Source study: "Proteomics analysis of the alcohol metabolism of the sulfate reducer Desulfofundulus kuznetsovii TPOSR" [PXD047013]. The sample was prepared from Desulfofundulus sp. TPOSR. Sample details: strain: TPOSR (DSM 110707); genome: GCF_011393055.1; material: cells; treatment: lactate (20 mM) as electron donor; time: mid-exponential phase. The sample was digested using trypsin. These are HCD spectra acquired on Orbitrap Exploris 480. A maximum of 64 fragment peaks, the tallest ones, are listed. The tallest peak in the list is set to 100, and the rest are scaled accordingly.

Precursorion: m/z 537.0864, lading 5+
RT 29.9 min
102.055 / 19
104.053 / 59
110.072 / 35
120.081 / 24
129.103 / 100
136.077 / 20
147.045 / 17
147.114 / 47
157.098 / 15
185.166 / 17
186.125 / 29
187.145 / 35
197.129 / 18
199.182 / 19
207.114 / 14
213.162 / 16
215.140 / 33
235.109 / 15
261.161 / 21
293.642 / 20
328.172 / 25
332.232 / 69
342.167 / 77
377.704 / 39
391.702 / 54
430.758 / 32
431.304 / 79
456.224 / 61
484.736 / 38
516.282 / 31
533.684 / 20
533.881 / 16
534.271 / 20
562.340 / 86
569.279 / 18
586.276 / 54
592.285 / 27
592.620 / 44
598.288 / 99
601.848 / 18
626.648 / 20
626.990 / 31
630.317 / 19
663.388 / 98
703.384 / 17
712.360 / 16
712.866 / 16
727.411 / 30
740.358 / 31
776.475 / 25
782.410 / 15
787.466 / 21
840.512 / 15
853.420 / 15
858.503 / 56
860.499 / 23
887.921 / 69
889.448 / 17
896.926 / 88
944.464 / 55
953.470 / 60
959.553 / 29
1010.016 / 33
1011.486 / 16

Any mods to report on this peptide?
None to report.

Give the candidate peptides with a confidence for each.
HREYPVEGVQFHPESILTMVGKK [very strong]

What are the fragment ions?
102.055 imm E, 104.053 imm M, 110.072 imm H, 120.081 imm F, 129.103 y1-H2O, 136.077 imm Y, 147.114 y1, 157.098 internal-GV, 186.125 internal-GK, 187.145 internal-LT-CO, 197.129 internal-PV, 215.140 internal-LT, 293.642 b4++, 332.232 y3, 342.167 b5++, 391.702 b6++, 431.304 y4, 456.224 b7++, 484.736 b8++, 533.684 precursor-NH3^5, 533.881 precursor-NH3^5 iso1, 534.271 b9++, 562.340 y5, 569.279 b14+++, 586.276 b4, 601.848 y11++, 663.388 y6, 740.358 b12++, 776.475 y7, 853.420 b14++, 887.921 b15-H2O++, 896.926 b15++, 944.464 b16-H2O++, 953.470 b16++, 959.553 y9-NH3, 1010.016 b17++

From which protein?
Anthranilate synthase component 2 (SAMN02745219_01207, A0A1M6EIP6, Desulfofundulus thermosubterraneus), residues 157 to 179.